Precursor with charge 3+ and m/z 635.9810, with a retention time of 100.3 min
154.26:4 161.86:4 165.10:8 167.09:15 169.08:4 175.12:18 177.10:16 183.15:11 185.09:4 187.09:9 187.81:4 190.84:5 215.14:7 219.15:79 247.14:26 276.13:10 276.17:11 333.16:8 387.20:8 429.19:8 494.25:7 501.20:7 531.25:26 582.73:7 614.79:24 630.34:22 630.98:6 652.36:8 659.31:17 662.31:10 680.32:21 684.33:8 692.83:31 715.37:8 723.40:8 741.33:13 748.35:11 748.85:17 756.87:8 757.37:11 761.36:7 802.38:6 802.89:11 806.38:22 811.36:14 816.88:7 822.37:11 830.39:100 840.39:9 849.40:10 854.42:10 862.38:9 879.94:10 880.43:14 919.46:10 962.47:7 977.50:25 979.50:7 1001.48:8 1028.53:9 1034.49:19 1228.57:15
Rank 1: FVFQGVH(+57.02)DIFQGSPDR, high
Modifications: carbamidomethylation on H7; Formula: C87H124N24O25; Theoretical neutral mass: 1904.9169 Da; Error: +2.2 ppm; Matched intensity: 54%; Bonds covered: 11 of 15; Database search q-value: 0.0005; Neutral mass: 1904.921 Da
Marked peaks: y1 at 175.12, SP internal at 185.09, a2 at 219.15, b2 at 247.14, FQ internal at 276.13, FQG internal at 333.16, y3 at 387.20, y5 at 531.25, y10^2 at 614.79, y6 at 659.31, y12^2 at 692.83, y13-NH3^2 at 748.35, y13-NH3^2 13C at 748.85, y13^2 at 756.87, y13^2 13C at 757.37, y7 at 806.38, y14^2 at 830.39, b7-H2O at 854.42, y8 at 919.46, y9 at 1034.49, y10 at 1228.57

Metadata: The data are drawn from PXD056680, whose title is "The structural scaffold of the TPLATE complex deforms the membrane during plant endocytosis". The origin of the sample is Arabidopsis thaliana. For digestion, trypsin was used.